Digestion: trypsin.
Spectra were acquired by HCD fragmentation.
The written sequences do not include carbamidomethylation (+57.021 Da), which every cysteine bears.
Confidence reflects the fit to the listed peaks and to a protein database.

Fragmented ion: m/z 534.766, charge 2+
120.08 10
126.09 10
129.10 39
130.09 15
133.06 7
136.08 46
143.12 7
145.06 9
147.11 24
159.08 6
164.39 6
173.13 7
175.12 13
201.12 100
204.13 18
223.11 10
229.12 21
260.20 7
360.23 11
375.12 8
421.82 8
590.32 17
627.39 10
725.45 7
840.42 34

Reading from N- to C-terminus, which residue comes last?
Lysine, symbol K.

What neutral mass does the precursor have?
1067.517 Da, i.e. (m/z − 1.00728) × 2.

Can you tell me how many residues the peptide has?
Residues: 10.

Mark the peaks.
{"147.11": "y1 +K", "204.13": "y2 +G", "360.23": "y4 +GV", "590.32": "y6 +TE", "840.42": "y8 +SY", "229.12": "b2 +DL", "129.10": "y1-H2O", "130.09": "y1-NH3", "201.12": "a2", "136.08": "Imm-Y"}

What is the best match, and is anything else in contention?
DLSYTEGVGK
Est. probability: 99%
Alternative assignments: none